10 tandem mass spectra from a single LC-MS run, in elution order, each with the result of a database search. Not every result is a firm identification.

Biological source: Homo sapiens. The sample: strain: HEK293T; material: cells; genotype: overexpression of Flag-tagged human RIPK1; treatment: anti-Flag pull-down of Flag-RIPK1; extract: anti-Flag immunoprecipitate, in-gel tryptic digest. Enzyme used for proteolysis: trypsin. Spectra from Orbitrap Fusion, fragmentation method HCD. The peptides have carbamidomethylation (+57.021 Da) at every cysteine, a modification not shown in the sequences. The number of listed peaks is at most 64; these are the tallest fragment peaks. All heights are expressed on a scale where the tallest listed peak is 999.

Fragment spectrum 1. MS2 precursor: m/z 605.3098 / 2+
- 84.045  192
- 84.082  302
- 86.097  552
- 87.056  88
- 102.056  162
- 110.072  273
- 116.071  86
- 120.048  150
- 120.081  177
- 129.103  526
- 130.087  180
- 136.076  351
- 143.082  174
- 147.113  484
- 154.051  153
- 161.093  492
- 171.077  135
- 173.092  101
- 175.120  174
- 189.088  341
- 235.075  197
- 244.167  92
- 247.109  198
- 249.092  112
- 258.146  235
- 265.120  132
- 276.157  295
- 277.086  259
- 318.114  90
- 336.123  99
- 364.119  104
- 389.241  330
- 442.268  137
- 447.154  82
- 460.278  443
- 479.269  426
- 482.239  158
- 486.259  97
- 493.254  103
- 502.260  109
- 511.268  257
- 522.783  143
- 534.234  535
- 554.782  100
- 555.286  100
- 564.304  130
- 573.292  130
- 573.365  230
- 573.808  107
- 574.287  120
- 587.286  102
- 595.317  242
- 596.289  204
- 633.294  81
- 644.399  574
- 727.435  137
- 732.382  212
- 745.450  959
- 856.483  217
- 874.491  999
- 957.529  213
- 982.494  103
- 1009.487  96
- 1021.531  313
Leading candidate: TSM(+15.99)ETALALEK [high, 99%]
Observed mass: 1208.605 Da
Fragment assignments: E-H2O immonium (84.05), K-NH3 immonium (84.08), L/I immonium (86.10), E immonium (102.06), y1-H2O (129.10), y1-NH3 (130.09), y1 (147.11), a2 (161.09), b2-H2O (171.08), internal TA (173.09), b2 (189.09), internal SM(+15.99) (235.08), internal M(+15.99)E-CO (249.09), y2-H2O (258.15), y2 (276.16), internal M(+15.99)E (277.09), b3-H2O (318.11), b3 (336.12), internal SM(+15.99)E (364.12), y3 (389.24), y4-H2O (442.27), b4-H2O (447.15), y4 (460.28), y9-CH4SO^2 (479.27), y9-H2O^2 (502.26), y9^2 (511.27), y10-CH4SO^2 (522.78), y10^2 (554.78), y10^2 iso1 (555.29), y5 (573.37), y6 (644.40), y7-H2O (727.44), y7 (745.45), y8-H2O (856.48), y8 (874.49), y9-CH4SO (957.53), y9 (1021.53)

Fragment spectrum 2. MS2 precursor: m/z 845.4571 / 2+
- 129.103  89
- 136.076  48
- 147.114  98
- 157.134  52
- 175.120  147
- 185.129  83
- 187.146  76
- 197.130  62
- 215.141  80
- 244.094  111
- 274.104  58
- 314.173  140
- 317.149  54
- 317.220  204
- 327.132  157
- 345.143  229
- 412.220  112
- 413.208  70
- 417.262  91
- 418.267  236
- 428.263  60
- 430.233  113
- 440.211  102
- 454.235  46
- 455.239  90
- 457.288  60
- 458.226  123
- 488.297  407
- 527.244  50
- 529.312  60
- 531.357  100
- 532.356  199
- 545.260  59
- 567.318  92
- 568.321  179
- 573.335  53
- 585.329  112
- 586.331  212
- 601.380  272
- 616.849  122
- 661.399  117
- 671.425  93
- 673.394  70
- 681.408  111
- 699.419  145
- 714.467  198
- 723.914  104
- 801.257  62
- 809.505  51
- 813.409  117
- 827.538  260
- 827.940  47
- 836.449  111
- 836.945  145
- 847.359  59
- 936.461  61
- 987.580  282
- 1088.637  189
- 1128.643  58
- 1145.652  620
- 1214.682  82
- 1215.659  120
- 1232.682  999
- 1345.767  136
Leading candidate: AGDTLSGTCLLIANKR [high, 99%]
Observed mass: 1688.900 Da
Fragment assignments: internal IA-CO (157.13), y1 (175.12), internal IA (185.13), internal TL-CO (187.15), internal TL-H2O (197.13), internal TL (215.14), b3 (244.09), internal GDT (274.10), a4 (317.15), b4-H2O (327.13), b4 (345.14), y3 (417.26), a5 (430.23), b5-H2O (440.21), b5 (458.23), y4 (488.30), b6-H2O (527.24), b6 (545.26), y10^2 (573.34), y5 (601.38), y11^2 (616.85), y12^2 (673.39), y6 (714.47), y13^2 (723.91), y7 (827.54), precursor-H2O^2 (836.45), precursor-NH3^2 (836.95), y8 (987.58), y9 (1088.64), y10-NH3 (1128.64), y10 (1145.65), y11-H2O (1214.68), y11-NH3 (1215.66), y11 (1232.68), y12 (1345.77)

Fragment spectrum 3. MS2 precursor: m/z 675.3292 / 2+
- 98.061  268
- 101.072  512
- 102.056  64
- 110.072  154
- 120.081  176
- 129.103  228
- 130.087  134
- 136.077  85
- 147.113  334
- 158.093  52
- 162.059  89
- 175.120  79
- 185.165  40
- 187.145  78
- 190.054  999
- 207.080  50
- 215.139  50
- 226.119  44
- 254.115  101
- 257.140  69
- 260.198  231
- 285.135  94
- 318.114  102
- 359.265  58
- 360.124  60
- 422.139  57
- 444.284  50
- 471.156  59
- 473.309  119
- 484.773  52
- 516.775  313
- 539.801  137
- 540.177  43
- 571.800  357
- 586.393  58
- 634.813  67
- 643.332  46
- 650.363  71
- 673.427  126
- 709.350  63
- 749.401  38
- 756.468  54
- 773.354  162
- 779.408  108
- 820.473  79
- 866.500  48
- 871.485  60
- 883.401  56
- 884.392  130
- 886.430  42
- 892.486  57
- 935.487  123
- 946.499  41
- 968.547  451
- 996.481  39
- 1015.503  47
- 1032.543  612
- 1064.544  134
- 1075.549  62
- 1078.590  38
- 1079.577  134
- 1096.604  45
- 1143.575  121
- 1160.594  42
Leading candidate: (+42.01)-M(+15.99)QPDM(+15.99)SLNVIK [high, 99%]
Observed mass: 1348.644 Da
Fragment assignments: Q immonium (101.07), y1-H2O (129.10), y1-NH3 (130.09), y1 (147.11), a1 (162.06), b1 (190.05), internal QP (226.12), b2-CH4SO (254.12), y2 (260.20), b2 (318.11), y3 (359.27), internal PDM(+15.99) (360.12), y4 (473.31), y9-CH4SO^2 (484.77), y9^2 (516.78), y10-H2O^2 (571.80), y5 (586.39), precursor-CH4SO^2 (643.33), y6 (673.43), y7-CH4SO (756.47), y7 (820.47), y8 (935.49), y9-CH4SO (968.55), y9 (1032.54), y10-CH4SO (1096.60), y10-NH3 (1143.58), y10 (1160.59)

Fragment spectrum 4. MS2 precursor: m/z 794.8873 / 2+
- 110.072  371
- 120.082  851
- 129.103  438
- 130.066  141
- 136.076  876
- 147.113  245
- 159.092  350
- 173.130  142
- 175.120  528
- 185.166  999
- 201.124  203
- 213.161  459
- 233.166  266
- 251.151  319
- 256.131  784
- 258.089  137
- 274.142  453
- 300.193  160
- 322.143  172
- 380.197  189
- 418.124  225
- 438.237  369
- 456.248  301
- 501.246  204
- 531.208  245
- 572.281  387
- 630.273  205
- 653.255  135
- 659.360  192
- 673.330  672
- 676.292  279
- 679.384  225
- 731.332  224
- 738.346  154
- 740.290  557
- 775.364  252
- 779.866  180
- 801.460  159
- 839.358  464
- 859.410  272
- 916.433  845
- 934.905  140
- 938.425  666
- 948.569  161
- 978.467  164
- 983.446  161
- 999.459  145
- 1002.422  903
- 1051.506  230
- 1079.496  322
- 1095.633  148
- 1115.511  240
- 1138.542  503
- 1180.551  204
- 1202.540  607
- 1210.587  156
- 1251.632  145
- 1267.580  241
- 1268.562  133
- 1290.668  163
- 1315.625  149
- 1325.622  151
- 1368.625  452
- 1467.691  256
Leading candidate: SSVISIYVSESM(+15.99)DR [high, 99%]
Observed mass: 1587.760 Da
Fragment assignments: Y immonium (136.08), y1 (175.12), b3-H2O (256.13), b3 (274.14), internal SVI (300.19), b5-H2O (456.25), y5 (653.26), y6-CH4SO (676.29), y6 (740.29), y7-CH4SO (775.36), y7 (839.36), y8-CH4SO (938.43), y8 (1002.42), y9-CH4SO (1051.51), y9 (1115.51), y10-CH4SO (1138.54), y10 (1202.54), y11-CH4SO (1251.63), y11 (1315.63)

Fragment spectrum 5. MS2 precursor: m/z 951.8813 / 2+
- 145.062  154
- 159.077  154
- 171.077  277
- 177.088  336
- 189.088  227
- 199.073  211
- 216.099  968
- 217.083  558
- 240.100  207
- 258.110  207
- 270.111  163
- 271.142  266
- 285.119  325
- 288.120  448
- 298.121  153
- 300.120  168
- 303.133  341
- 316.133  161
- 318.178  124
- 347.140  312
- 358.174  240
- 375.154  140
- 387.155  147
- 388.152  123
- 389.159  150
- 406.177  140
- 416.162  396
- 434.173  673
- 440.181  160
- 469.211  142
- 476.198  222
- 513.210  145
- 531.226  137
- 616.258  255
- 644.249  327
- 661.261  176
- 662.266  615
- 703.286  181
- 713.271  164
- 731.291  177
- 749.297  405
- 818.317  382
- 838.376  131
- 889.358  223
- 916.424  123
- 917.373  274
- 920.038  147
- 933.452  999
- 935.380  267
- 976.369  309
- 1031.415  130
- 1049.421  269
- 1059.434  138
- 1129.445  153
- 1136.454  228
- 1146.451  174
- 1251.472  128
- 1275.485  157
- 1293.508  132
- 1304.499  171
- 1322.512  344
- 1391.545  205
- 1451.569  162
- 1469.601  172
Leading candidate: SGAMSPMSWNSDASTSEAS [high, 99%]
Observed mass: 1901.748 Da
Fragment assignments: b2 (145.06), y2-H2O (159.08), internal ST-H2O (171.08), y2 (177.09), internal ST (189.09), internal SE-H2O (199.07), b3 (216.10), internal SE (217.08), y3-H2O (288.12), internal MSP-H2O (298.12), internal MSP (316.13), b4 (347.14), y4-H2O (375.15), a5 (406.18), b5-H2O (416.16), b5 (434.17), y5-H2O (476.20), b6-H2O (513.21), b6 (531.23), internal PMSWN (616.26), b7 (662.27), internal PMSWNS (703.29), b8-H2O (731.29), b8 (749.30), b9-H2O (917.37), b9 (935.38), b10-H2O (1031.42), b10 (1049.42), b11 (1136.45), b12 (1251.47), b13-H2O (1304.50), b13 (1322.51), b14-H2O (1391.55), y14-H2O (1451.57), y14 (1469.60)

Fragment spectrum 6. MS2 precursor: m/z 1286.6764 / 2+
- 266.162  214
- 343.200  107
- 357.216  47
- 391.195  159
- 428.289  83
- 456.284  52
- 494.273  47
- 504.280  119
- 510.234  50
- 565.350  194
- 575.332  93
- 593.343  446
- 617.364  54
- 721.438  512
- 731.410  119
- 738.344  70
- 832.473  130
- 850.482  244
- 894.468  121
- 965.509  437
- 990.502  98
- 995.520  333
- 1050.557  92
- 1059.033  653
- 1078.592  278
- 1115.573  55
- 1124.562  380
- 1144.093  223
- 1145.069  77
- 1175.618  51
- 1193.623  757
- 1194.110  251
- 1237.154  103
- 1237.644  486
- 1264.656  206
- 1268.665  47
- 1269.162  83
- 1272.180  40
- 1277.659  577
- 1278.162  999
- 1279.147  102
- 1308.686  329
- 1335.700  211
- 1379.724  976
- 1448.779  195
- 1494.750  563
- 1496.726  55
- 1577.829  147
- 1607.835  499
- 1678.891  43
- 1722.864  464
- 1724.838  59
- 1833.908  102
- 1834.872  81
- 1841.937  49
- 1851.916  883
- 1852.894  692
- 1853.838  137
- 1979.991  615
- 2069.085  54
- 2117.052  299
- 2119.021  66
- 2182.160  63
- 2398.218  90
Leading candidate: VSVGIHKEDIDAAIETYNLLSER [high, 99%]
Observed mass: 2571.338 Da
Fragment assignments: internal HK (266.16), b4 (343.20), internal SVGI (357.22), y3 (391.20), a5 (428.29), b5 (456.28), y4 (504.28), internal HKED (510.23), a6 (565.35), b6-H2O (575.33), b6 (593.34), y5 (617.36), b7 (721.44), y6 (731.41), b8-H2O (832.47), b8 (850.48), y7 (894.47), b9 (965.51), y17^2 (990.50), y8 (995.52), y18^2 (1059.03), b10 (1078.59), y19^2 (1115.57), y9 (1124.56), y20^2 (1144.09), b11-H2O (1175.62), b11 (1193.62), y10 (1237.64), b12 (1264.66), precursor-H2O^2 (1277.66), precursor-NH3^2 (1278.16), y11 (1308.69), b13 (1335.70), y12 (1379.72), b14 (1448.78), y13 (1494.75), b15 (1577.83), y14 (1607.84), y15 (1722.86), y16-H2O (1833.91), y16-NH3 (1834.87), b17 (1841.94), y16 (1851.92), y17 (1979.99), b19 (2069.09), y18 (2117.05), b20 (2182.16), b22 (2398.22)

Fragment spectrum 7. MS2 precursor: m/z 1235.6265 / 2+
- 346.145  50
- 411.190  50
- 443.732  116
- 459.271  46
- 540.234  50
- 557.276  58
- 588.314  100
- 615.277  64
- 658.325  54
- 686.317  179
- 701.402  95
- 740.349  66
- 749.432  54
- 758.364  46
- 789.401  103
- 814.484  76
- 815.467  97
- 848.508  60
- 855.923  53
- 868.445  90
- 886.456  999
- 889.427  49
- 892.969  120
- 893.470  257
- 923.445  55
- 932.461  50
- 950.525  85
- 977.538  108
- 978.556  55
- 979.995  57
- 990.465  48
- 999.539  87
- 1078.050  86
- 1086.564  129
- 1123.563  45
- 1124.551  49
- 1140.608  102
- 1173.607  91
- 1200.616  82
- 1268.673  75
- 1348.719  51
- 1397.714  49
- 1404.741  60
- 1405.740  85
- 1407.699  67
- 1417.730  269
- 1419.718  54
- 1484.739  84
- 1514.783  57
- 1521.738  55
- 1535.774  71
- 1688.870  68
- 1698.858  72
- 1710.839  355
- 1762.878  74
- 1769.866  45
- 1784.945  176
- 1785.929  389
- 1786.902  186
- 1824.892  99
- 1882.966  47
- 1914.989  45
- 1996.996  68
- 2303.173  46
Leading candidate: APPYQEPPWGGPATAPYSLETLK [low, 60%]
Observed mass: 2469.238 Da
Fragment assignments: b5 (557.28), a6 (658.33), b6 (686.32), y17^2 (892.97), y8 (950.53), y14 (1404.74), y14 iso1 (1405.74), y17 (1784.95)

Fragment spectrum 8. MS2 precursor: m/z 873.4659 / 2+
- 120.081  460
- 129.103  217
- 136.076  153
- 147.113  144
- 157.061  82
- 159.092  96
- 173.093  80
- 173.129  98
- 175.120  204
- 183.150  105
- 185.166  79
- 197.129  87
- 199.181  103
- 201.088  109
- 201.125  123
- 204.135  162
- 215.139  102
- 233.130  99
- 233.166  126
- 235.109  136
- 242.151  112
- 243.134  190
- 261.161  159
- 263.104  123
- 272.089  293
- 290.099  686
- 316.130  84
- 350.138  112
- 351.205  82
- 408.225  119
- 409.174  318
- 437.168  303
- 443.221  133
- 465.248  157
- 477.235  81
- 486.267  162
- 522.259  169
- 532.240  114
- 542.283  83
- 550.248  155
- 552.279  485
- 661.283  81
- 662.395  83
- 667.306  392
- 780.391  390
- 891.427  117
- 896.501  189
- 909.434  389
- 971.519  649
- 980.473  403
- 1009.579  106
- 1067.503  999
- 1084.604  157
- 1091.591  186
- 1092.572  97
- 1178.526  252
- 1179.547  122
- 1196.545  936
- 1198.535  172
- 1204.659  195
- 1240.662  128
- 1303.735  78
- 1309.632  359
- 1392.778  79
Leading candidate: AEIEVLTDSWLGTALK [fairly high, 90%]
Observed mass: 1744.917 Da
Fragment assignments: y1-H2O (129.10), y1 (147.11), W immonium (159.09), a2 (173.09), b2 (201.09), b4 (443.22), b5 (542.28), y10 (1091.59), y11 (1204.66), y12 (1303.74)

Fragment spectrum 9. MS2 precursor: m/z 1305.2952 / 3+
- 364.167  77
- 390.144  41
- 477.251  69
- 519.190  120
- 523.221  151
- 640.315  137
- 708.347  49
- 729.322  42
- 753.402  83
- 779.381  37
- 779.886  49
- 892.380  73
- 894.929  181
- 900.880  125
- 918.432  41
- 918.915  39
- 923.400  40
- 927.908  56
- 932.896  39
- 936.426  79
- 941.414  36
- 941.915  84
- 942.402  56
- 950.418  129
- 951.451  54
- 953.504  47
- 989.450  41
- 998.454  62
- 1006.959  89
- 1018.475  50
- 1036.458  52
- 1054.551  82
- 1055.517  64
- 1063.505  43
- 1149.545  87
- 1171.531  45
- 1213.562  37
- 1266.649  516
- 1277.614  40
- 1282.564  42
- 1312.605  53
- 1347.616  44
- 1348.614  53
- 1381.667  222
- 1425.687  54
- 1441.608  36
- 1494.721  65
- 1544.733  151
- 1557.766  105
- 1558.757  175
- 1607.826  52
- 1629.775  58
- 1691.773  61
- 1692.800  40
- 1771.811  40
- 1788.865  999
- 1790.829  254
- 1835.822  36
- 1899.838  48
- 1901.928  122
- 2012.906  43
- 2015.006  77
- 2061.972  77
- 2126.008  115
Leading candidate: NM(+15.99)QEPIALHEM(+15.99)DTSNGVLLPFYDPDTSIIYLCGK [high, 99%]
Observed mass: 3912.864 Da
Fragment assignments: y3 (364.17), b3 (390.14), y4 (477.25), b4 (519.19), internal PFYD (523.22), y5 (640.32), b6 (729.32), y6 (753.40), b16-NH3^2 (892.38), y15^2 (894.93), b16^2 (900.88), b17-H2O^2 (941.41), b17-NH3^2 (941.92), b17^2 (950.42), y8 (953.50), b18-NH3^2 (998.45), b18^2 (1006.96), y9 (1054.55), b19^2 (1063.51), y11 (1266.65), y12 (1381.67), b12 (1441.61), y13 (1544.73), y27^2 (1557.77), y14 (1691.77), y15-NH3 (1771.81), y15 (1788.87), b17-CH4SO (1835.82), b17 (1899.84), y16 (1901.93), b18 (2012.91), y17 (2015.01), b19 (2126.01)

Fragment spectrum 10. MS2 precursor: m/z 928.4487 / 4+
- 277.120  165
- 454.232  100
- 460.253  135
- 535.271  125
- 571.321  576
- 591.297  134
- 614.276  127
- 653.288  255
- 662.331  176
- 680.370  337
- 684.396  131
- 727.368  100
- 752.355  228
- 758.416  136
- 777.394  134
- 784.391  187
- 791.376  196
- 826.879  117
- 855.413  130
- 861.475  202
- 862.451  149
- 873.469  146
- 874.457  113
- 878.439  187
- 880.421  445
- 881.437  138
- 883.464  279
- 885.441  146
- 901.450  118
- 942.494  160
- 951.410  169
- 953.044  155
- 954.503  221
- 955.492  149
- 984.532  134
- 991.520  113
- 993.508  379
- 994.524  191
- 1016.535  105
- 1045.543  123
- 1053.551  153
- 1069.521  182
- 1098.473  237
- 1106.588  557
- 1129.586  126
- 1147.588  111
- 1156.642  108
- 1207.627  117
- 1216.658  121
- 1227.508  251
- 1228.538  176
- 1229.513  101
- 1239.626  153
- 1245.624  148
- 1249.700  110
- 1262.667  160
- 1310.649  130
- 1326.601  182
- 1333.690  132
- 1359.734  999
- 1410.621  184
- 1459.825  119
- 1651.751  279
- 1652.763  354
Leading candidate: DVAQEALGVAVIGIDEGQFFPDIVEFCEAMANAGK [fairly high, 90%]
Observed mass: 3709.766 Da
Fragment assignments: y5 (460.25), y6 (591.30), b6 (614.28), y7 (662.33), b7 (727.37), b8 (784.39), y8 (791.38), b9 (883.46), y9 (951.41), b10 (954.50), b11 (1053.55), y10 (1098.47), y11 (1227.51), y12 (1326.60), y15 (1651.75), y15 iso1 (1652.76)